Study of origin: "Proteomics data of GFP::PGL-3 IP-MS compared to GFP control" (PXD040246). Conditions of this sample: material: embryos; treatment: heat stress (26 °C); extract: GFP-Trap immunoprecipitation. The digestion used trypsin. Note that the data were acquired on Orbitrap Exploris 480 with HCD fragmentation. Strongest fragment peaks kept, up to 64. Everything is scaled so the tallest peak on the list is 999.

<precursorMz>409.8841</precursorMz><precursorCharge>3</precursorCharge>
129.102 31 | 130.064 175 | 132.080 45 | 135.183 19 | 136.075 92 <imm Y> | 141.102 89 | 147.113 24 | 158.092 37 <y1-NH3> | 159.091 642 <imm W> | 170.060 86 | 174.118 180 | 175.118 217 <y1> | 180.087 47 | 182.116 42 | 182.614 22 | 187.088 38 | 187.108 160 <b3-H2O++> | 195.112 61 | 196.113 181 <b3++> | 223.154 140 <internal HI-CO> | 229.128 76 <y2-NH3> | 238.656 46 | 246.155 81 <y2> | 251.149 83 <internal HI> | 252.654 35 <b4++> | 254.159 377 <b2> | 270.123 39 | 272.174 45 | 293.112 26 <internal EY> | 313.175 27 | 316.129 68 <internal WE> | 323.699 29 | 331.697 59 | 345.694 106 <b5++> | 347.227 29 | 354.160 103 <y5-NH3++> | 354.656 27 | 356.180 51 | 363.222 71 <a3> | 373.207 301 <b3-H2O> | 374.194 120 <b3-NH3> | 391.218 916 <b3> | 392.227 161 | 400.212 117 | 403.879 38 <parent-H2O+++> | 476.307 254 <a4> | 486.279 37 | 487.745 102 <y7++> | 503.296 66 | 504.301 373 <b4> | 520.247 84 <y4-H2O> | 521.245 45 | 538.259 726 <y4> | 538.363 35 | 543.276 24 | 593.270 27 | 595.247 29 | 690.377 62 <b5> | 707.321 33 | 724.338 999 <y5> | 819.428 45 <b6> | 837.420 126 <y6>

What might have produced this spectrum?
RPHIWEYAR
Match probability: 0.99